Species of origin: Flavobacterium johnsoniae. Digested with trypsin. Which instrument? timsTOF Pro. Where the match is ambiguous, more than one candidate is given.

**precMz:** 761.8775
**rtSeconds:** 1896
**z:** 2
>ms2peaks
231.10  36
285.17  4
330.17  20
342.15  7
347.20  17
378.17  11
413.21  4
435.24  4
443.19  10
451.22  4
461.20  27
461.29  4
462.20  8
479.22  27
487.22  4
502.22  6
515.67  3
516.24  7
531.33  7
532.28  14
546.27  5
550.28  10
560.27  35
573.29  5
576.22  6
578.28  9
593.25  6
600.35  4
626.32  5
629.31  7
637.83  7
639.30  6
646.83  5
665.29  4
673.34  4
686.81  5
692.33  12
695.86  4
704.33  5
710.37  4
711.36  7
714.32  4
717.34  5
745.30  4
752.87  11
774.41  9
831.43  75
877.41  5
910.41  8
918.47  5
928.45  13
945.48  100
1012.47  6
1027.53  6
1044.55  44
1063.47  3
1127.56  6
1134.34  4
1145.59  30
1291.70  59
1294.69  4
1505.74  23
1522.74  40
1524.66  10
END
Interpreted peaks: y3 at 347.20 | y5 at 531.33 | y7 at 774.41 | y8 at 831.43 | y9 at 945.48 | y10 at 1044.55 | y11 at 1145.59 | y12^2 at 646.83 | y13^2 at 711.36 | b2 at 231.10 | b3 at 378.17 | b4 at 479.22 | b5 at 578.28 | b6 at 692.33 | b8 at 877.41 | b10 at 1063.47 | y3-17 at 330.17 | y9-17 at 928.45 | y10-17 at 1027.53 | y11-18 at 1127.56 | y12-18^2 at 637.83 | b4-18 at 461.20 | b5-18 at 560.27 | a4 at 451.22 | a5 at 550.28 | prec-18^2 at 752.87 | prec at 1522.74
Top hit: TEFTVNGQDALATR (99%)
Calculated monoisotopic mass: 1521.7423 Da | Matched intensity: 68% | Backbone bonds with an ion: 11 of 13 | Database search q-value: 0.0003 | Source protein: Outer membrane protein beta-barrel domain-containing protein (BKM63_07515, A0A1J7CAI1) | Observed mass: 1521.740 Da | Peptide ends: one end was not made by the enzyme